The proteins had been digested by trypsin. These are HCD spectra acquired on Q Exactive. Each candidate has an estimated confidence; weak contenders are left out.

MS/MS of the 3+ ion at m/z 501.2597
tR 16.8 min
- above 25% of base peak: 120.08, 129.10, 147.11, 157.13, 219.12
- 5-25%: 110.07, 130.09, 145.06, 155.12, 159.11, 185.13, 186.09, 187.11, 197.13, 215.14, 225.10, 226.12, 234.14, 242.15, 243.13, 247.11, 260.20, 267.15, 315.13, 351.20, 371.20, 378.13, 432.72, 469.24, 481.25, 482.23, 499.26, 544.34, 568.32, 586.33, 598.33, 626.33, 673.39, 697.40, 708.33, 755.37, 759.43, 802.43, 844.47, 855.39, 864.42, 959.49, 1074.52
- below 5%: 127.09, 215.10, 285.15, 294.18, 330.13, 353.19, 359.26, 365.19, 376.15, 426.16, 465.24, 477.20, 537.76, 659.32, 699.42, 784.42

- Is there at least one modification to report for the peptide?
  Nope.

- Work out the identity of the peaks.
  y1 at 147.11 | y2 at 234.14 | y3 at 371.20 | y4 at 499.26 | y5 at 598.33 | y6 at 697.40 | y7 at 844.47 | y8 at 959.49 | y9 at 1074.52 | y9++ at 537.76 | y12++ at 659.32 | b2 at 185.13 | b3 at 242.15 | y1-H2O at 129.10 | y1-NH3 at 130.09 | y3-H2O at 353.19 | y4-H2O at 481.25 | y4-NH3 at 482.23 | a2 at 157.13 | internal GS at 145.06 | internal SV-CO at 159.11 | internal SV at 187.11 | internal VD at 215.10 | internal HS at 225.10 | internal VDD at 330.13 | internal VQH at 365.19 | internal DDF at 378.13 | internal VDDF at 477.20 | imm H at 110.07 | imm F at 120.08

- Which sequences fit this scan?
  AIGSVDDFVVQHSK, probability 0.99

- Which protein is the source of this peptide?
  Glycerol-3-phosphate dehydrogenase (COPRO5265_0270, B5Y791, Coprothermobacter proteolyticus), residues 328 to 341.

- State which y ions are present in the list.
  y1, y2, y3, y4, y5, y6, y7, y8, y9 and y12.

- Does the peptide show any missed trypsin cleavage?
  None present.

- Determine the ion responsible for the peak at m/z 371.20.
  Identity of m/z 371.20: y3 - the last 3 residues (HSK), charge 1+.